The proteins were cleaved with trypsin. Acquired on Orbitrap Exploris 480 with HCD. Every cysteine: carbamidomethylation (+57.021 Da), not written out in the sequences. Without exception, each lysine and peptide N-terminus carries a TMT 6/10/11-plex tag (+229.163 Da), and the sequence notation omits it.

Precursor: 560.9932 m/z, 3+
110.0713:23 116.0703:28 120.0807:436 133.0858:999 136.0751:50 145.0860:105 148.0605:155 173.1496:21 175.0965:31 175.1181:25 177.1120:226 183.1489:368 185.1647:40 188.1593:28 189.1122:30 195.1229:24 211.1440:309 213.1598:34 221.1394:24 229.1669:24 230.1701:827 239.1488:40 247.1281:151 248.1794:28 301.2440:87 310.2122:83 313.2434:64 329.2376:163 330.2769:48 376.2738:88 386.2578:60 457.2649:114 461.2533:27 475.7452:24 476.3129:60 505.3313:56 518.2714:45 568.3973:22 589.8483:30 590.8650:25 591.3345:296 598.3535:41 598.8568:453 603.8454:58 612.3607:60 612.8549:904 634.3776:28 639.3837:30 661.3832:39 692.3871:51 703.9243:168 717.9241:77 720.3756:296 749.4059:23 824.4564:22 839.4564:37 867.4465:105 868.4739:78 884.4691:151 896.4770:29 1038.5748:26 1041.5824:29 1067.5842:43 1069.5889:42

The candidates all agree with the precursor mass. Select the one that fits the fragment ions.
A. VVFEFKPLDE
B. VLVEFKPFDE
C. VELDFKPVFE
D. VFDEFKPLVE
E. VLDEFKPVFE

Option D. In terms of matched b and y ions, the counts are 2 for A, 2 for B, 2 for C, 11 for D and 2 for E.

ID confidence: confident
Annotation:
  148.0605 y1 +E
  247.1281 y2 +V
  457.2649 y4 +PL
  329.2376 b1 +V
  476.3129 b2 +F
  591.3345 b3 +D
  720.3756 b4 +E
  867.4465 b5 +F
  612.8549 b6++ +K
  661.3832 b7++ +P
  717.9241 b8++ +L
  603.8454 b6-H2O++
  301.2440 a1
  692.3871 a4
  839.4564 a5
  310.2122 int PLV
  634.3776 int EFK
  749.4059 int DEFK
  120.0807 F immonium
  230.1701 whole tag